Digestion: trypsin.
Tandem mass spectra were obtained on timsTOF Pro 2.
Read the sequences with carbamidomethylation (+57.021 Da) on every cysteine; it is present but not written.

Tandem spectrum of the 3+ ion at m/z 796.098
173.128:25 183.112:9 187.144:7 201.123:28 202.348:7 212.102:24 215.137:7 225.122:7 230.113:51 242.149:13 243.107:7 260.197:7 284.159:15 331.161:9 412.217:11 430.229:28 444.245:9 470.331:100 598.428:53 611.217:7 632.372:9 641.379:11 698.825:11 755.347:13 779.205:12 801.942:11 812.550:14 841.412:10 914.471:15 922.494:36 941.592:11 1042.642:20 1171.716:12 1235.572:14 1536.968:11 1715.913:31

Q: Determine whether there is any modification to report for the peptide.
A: No, none.

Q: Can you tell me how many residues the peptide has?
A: The peptide is 21 residues long.

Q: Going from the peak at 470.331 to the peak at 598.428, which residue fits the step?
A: The interval measures 128.097 and matches lysine (K), residue mass 128.095.

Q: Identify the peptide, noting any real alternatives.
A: VTTQIQNSSEQQTETIKPILK (secure, 99%)

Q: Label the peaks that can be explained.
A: {"y2": 260.197, "y3²⁺": 187.144, "y4": 470.331, "y5": 598.428, "y7": 812.550, "y8": 941.592, "y9": 1042.642, "y15": 1715.913, "y16²⁺": 922.494, "b2": 201.123, "b4": 430.229, "y11-NH3²⁺": 641.379, "b2-H2O": 183.112, "b3-H2O": 284.159, "b4-H2O": 412.217, "a2": 173.128, "TQ-H2O internal": 212.102, "TI internal": 215.137, "TQ internal": 230.113, "QI internal": 242.149, "QN internal": 243.107, "TTQ internal": 331.161, "TTQI internal": 444.245}